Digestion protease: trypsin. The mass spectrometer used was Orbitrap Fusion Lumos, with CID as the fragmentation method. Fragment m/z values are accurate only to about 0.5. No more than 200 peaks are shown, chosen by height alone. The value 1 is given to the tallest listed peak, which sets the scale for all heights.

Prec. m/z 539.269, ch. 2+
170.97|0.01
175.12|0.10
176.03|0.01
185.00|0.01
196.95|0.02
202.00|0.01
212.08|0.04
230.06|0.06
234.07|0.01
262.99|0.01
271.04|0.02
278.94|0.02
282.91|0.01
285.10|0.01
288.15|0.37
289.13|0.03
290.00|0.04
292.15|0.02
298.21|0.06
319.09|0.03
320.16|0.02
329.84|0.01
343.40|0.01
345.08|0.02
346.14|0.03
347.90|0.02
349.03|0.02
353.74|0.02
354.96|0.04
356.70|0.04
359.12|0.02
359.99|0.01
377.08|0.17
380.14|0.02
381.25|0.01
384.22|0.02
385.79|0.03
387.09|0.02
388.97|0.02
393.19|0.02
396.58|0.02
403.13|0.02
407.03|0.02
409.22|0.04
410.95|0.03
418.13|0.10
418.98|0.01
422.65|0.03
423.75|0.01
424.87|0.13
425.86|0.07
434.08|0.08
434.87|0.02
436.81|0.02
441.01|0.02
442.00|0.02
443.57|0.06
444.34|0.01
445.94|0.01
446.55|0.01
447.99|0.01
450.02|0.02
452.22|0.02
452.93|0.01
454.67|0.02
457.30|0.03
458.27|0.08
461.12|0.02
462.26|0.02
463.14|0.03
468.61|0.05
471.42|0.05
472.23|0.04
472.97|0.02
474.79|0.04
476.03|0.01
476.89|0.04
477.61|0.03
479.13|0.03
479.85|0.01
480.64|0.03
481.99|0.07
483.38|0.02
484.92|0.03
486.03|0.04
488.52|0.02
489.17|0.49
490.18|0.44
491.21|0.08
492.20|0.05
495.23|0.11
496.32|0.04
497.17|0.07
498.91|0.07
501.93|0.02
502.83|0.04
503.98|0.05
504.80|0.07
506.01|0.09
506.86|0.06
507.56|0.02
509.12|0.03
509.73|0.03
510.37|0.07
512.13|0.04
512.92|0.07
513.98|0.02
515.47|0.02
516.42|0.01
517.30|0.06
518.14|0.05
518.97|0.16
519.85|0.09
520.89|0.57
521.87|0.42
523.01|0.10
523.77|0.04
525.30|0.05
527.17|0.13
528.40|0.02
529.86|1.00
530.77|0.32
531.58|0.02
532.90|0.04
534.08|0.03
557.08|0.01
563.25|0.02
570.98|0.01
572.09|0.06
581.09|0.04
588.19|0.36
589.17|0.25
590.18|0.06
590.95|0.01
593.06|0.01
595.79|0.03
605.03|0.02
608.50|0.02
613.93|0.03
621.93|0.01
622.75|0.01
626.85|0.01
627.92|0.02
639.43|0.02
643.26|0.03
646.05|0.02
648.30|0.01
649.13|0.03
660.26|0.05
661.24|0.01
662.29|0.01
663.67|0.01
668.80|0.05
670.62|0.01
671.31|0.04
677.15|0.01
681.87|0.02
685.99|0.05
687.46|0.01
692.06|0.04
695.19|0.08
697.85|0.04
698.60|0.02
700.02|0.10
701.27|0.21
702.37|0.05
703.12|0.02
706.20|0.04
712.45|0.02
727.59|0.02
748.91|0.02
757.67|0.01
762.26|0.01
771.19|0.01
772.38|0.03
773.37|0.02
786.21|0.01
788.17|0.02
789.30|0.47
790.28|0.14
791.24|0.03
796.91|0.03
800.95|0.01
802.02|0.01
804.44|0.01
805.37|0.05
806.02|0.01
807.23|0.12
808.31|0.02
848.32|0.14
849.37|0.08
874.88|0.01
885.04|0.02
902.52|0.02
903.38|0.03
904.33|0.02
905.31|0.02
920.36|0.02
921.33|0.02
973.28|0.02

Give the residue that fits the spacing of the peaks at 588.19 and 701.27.
They sit 113.08 apart, and that matches leucine or isoleucine (L/I) (residue mass 113.08).

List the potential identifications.
NDFLVAQDR
Match confidence: secure, 99%
Next best: none found

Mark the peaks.
precursor-H2O²⁺ at 529.86, y4 at 489.17, y5 at 588.19, y6 at 701.27, b3 at 377.08, y7 at 848.32, y7²⁺ at 424.87, y1 at 175.12, y3 at 418.13, y7 13C at 849.37, b2 at 230.06, b6 at 660.26, y6 13C at 702.37, y2 at 290.00, b2-H2O at 212.08, b6-NH3 at 643.26, b8 at 903.38, b3-H2O at 359.12, b8 13C at 904.33, b6 13C at 661.24, y3 13C at 418.98